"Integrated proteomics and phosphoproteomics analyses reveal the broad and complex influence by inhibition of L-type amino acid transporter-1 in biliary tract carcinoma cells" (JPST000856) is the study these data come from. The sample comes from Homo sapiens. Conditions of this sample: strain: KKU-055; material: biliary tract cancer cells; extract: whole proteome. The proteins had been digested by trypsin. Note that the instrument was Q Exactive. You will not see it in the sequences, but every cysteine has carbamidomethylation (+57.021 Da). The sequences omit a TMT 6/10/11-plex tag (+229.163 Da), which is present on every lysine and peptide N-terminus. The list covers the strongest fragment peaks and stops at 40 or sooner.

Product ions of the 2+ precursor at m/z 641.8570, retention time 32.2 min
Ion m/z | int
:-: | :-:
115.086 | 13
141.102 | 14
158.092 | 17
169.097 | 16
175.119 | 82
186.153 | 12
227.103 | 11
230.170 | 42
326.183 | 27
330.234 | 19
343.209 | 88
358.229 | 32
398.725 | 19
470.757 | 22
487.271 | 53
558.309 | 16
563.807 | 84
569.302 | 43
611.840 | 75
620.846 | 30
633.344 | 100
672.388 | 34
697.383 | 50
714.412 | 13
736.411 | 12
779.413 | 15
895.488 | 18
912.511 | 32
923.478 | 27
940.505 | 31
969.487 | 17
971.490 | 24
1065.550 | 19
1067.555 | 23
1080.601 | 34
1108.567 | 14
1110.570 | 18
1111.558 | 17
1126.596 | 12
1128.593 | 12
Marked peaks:
  141.102 internal-PA-CO
  158.092 y1-NH3
  169.097 internal-PA
  175.119 y1
  227.103 internal-PE
  230.170 tag ion
  326.183 y3-NH3
  330.234 a1
  343.209 y3
  358.229 b1
  398.725 y7^2
  470.757 b6^2
  487.271 b2
  558.309 b3
  569.302 y5
  633.344 precursor-NH3^2
  697.383 b4-NH3
  714.412 b4
  779.413 y7-NH3
  912.511 a6
  923.478 b6-NH3
  940.505 b6
Proposed sequence: QEARPEPAR
How sure: 0.99
Next best: none in contention
Modified residues: only the fixed ones | Molecular formula: C51[13C]4H92N17[15N]O17 | Monoisotopic mass: 1281.6992 Da | Precursor error: +0.2 ppm | Share of listed intensity explained: 62% | Backbone bonds with an ion: 6 of 8 | Protein match: Double-stranded RNA-specific adenosine deaminase (ADAR, P55265) | Residues: 423-431 | Species: Homo sapiens | Observed mass: 1281.699 Da | Order not shown by the fragments: P5-E6, P7-A8